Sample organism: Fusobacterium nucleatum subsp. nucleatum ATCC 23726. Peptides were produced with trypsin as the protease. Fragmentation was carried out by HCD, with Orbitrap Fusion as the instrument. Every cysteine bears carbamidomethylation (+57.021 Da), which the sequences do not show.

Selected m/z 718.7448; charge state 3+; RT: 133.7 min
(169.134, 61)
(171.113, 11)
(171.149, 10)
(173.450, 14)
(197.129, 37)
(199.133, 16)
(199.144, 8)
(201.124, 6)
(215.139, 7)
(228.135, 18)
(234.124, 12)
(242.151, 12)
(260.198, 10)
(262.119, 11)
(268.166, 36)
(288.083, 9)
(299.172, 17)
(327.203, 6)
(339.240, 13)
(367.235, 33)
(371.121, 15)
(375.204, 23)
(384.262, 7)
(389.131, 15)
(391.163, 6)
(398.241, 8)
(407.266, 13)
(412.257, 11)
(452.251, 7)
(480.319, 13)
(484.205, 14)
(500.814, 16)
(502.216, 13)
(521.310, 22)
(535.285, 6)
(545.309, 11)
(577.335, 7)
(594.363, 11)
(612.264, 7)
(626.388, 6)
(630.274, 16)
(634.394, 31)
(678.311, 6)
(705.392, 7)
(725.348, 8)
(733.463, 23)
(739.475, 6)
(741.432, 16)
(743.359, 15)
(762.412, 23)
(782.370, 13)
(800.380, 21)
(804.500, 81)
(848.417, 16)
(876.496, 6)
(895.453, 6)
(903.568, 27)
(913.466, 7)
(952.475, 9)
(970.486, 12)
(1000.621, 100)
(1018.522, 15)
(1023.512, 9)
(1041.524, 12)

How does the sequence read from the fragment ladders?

A precursor at m/z 718.7448 with charge 3+ means a neutral mass of 2153.213 Da.

y series from the C-terminal end, starting value H2O + H+ (19.018):
y2 260.198: +241.180 = possibly K + L/I
y3 407.266: +147.068 = F
y4 521.310: +114.044 = N
y5 634.394: +113.084 = L/I
y6 733.463: +99.069 = V
y7 804.500: +71.037 = A
y8 903.568: +99.068 = V
y9 1000.621: +97.053 = P
From: last y ion; to: whole peptide (MH+); difference: 1153.60 = an unread stretch

The b series is read from the N-terminus and starts from a proton (1.007):
b? 288.083: +287.076 = an unread stretch
b? 389.131: +101.048 = T
b? 502.216: +113.085 = L/I
b? 630.274: +128.058 = Q
b? 743.359: +113.085 = L/I
b? 800.380: +57.021 = G
b? 913.466: +113.086 = L/I
b? 970.486: +57.020 = G
b? 1041.524: +71.038 = A

Joining the ladders at b 1041.524 and y 1000.621: 113.08 = L/I

Together the steps give [gap 287.076]TLQLGLGALPVAVLNF[gap 241.180], with each open stretch written as its mass. I and L are not distinguished.

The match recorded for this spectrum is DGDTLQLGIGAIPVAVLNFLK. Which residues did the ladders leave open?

DGD weighs 287.075, for the gap of 287.076.
LK weighs 241.179, for the gap of 241.180.
Its calculated mass is 2153.210 Da, and the precursor gives 2153.213.

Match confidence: 0.99
Assignments:
260.198 y2
407.266 y3
521.310 y4
634.394 y5
733.463 y6
367.235 y6^2
804.500 y7
903.568 y8
1000.621 y9
500.814 y9^2
288.083 b3
389.131 b4
502.216 b5
630.274 b6
743.359 b7
800.380 b8
913.466 b9
970.486 b10
1041.524 b11
371.121 b4-H2O
484.205 b5-H2O
612.264 b6-H2O
725.348 b7-H2O
782.370 b8-H2O
895.453 b9-H2O
952.475 b10-H2O
1023.512 b11-H2O
169.134 internal-PV-CO
171.113 internal-LG
197.129 internal-PV
215.139 internal-TL
228.135 internal-LN
234.124 internal-NF-CO
242.151 internal-LQ
262.119 internal-NF
268.166 internal-PVA
299.172 internal-QLG
327.203 internal-VLN
375.204 internal-LNF
398.241 internal-AVLN
412.257 internal-LQLG
480.319 internal-PVAVL
594.363 internal-PVAVLN